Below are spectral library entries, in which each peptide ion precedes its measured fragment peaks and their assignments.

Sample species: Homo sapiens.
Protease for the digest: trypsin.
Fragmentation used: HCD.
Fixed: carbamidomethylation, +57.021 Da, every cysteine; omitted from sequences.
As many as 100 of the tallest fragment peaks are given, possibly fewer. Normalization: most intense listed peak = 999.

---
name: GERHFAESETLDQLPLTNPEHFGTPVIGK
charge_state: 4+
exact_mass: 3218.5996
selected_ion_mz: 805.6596
MZ: [244.092,312.192,317.218,357.176,414.194,426.236,457.710,478.273,480.232,513.226,513.340,522.230,536.293,550.836,563.749,572.753,585.276,591.320,620.297,627.296,629.295,645.831,646.326,648.846,652.330,656.306,671.408,677.808,686.809,695.321,695.706,698.335,698.866,699.359,725.308,727.862,736.845,741.834,750.839,751.453,755.406,757.411,768.372,784.399,785.386,789.387,793.879,794.932,795.426,798.377,803.934,807.383,811.388,818.477,827.377,828.393,829.384,849.909,850.513,860.476,860.981,888.371,896.413,899.428,914.415,915.995,936.475,955.533,963.603,979.501,982.020,1039.062,1043.454,1058.101,1058.619,1073.547,1076.523,1077.518,1087.539,1089.072,1094.529,1107.532,1126.490,1144.512,1180.173,1181.625,1257.593,1290.654,1292.635,1295.677,1296.698,1317.672,1372.603,1396.716,1397.726,1403.729,1500.662,1606.869,1613.761,1614.759]
relInt: [163,34,229,87,86,106,37,73,87,83,175,183,106,41,357,318,92,100,132,125,121,39,67,34,33,42,109,40,367,189,37,141,105,144,96,137,38,71,569,136,94,36,33,75,118,86,35,67,149,82,999,359,38,104,187,83,75,33,85,106,165,103,39,40,42,97,37,137,91,41,178,37,155,40,81,36,69,79,33,32,120,148,89,92,68,324,89,185,42,107,62,159,189,36,70,78,83,139,69,86]
ion: ["int DQ","int PLT","y3","int LDQ","b7++","int PLTN","b8++","y9++","b4","b9-H2O++","y5","b9++","y15+++",null,"b10-H2O++","b10++",null,"y11++","b11-H2O++","b5","b11++",null,null,null,"int PLTNPE",null,"y7","b12-H2O++","b12++",null,null,"b6","y13++",null,null,null,null,"b13-H2O++","b13++",null,"y14++",null,null,null,null,null,null,"y15-H2O++","y15-NH3++","b14-H2O++","y15++","b14++",null,"y8","b7",null,null,null,null,"y16++","y16++ M+1",null,"b8-H2O",null,"b8","y17-NH3++",null,"y9",null,null,"y18++",null,"b9",null,null,null,null,null,null,"y20++",null,null,"b10-H2O","b10",null,"y11","b11",null,null,"y12",null,null,"b12","y13",null,null,"b13","y15","b14","b14 M+1"]
Confidence: high, 99%